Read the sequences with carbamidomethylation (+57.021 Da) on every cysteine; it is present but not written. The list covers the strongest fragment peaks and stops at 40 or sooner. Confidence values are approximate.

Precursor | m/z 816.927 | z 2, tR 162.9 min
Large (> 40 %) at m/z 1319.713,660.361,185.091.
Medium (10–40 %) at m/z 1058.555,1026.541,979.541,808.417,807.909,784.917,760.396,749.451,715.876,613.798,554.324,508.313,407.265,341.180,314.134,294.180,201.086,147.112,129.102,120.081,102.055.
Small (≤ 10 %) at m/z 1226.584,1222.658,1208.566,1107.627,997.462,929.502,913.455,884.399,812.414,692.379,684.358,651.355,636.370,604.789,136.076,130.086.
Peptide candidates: {"[Carbamyl]-AAEPNKTEIQTLFK": "fairly confident, 90%"}
PTMs: carbamylation on the N-terminus; Molecular formula: C72H117N19O24; Calculated mass: 1631.8519 Da; Species: Homo sapiens; Neutral mass: 1631.839 Da; Residues the ladder does not order: A1-N5, T7-E8
Peak identities: imm. E at 102.055 | imm. F at 120.081 | y1-H2O at 129.102 | y1-NH3 at 130.086 | y1 at 147.112 | y2 at 294.180 | y3 at 407.265 | y4 at 508.313 | y9++ at 554.324 | b11-H2O++ at 604.789 | b11++ at 613.798 | y5 at 636.370 | y11-NH3++ at 651.355 | y12-NH3++ at 715.876 | y6 at 749.451 | precursor-NH3++ at 808.417 | b8 at 884.399 | y8 at 979.541 | y9 at 1107.627 | b11 at 1226.584

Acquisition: The sample derives from Homo sapiens. The protease used was trypsin. Fragmentation mode: HCD.